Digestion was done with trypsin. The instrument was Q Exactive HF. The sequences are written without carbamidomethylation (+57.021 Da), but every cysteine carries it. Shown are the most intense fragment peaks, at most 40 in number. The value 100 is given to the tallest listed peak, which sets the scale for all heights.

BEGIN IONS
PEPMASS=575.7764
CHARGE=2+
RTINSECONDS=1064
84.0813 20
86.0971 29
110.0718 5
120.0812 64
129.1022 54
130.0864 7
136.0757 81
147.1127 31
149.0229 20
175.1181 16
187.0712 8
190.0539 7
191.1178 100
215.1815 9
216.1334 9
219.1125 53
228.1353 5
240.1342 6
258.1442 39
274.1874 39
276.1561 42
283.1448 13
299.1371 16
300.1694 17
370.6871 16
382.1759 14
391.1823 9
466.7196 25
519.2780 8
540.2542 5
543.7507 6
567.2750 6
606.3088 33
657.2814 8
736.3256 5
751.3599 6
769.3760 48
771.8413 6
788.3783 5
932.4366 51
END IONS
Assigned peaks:
147.1127 y1
276.1561 y2
391.1823 y3
519.2780 y4
606.3088 y5
769.3760 y6
932.4366 y7
466.7196 y7++
540.2542 y8++
219.1125 b2
382.1759 b3
129.1022 y1-H2O
130.0864 y1-NH3
258.1442 y2-H2O
751.3599 y6-H2O
191.1178 a2
216.1334 int. SK
84.0813 imm(K-NH3)
120.0812 imm(F)
136.0757 imm(Y)
Top hit: AFYYSKDEK
Match confidence: firm, 99%
Also possible: -
Elemental formula: C54H75N11O17; Theoretical neutral mass: 1149.5342 Da; Bond coverage: 8 of 8; Order taken from the database: none